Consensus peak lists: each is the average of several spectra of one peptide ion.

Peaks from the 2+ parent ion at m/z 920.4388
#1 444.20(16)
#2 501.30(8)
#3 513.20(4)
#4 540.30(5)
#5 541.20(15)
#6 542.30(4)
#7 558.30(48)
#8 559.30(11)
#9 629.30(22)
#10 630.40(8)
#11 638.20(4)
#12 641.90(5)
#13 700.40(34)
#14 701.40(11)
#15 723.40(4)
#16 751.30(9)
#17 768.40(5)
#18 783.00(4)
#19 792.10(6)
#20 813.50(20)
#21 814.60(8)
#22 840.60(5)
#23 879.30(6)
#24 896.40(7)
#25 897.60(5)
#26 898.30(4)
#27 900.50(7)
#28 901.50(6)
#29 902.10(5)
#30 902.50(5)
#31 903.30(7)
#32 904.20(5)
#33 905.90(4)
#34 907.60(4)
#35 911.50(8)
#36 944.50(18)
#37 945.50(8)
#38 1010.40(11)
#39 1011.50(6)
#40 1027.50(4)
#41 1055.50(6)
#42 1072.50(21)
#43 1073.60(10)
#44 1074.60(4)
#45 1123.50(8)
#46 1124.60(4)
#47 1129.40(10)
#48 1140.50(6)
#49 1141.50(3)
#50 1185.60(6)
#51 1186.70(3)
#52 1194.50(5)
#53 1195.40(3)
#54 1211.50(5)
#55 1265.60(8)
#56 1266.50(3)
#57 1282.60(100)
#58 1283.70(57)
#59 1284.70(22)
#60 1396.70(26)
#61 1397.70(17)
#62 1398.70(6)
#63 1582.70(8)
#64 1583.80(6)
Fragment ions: 1282.60 -> y12+ or b11+ | 558.30 -> y5+ | 700.40 -> y7+ | 1396.70 -> y13+ | 629.30 -> y6+ | 1072.50 -> y10+ | 813.50 -> y8+ | 944.50 -> y9+ | 1397.70 -> y13+ 13C | 444.20 -> b3+ | 541.20 -> b4-NH3+ | 559.30 -> y5+ 13C | 701.40 -> y7+ 13C | 1010.40 -> b8-NH3+ | 1073.60 -> y10+ 13C | 751.30 -> b6-NH3+ | 501.30 -> y4+ | 1123.50 -> b9-NH3+ | 945.50 -> y9+ 13C | 814.60 -> y8+ 13C | 630.40 -> y6+ 13C | 911.50 -> precursor-H2O++ | 896.40 -> b7+ | 792.10 -> y14++ | 1055.50 -> y10-NH3+ | 1185.60 -> y11+ | 1011.50 -> b8-NH3+ 13C | 1140.50 -> b9+ | 840.60 -> y15++ | 1194.50 -> b10-NH3+ | 641.90 -> y12++ | 1211.50 -> b10+ | 897.60 -> b7+ 13C | 768.40 -> b6+ | 1027.50 -> b8+ | 1124.60 -> b9-NH3+ 13C | 638.20 -> b5-NH3+ | 542.30 -> b4-NH3+ 13C | 1141.50 -> b9+ 13C | 1186.70 -> y11+ 13C | 1195.40 -> b10-NH3+ 13C
Match: C(+57.02)PWNPIQMIAAGPC(+57.02)PK - 0.99
Chemical formula: C81H126N22O21S3
Monoisotopic mass: 1838.8630 Da
Protein: Whey acidic protein (Wap, P01174)
Residues the ladder does not order: P13-K16

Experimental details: Species sampled: Rattus norvegicus. Spectra were acquired by CID fragmentation. Fragment m/z values are accurate only to about 0.5.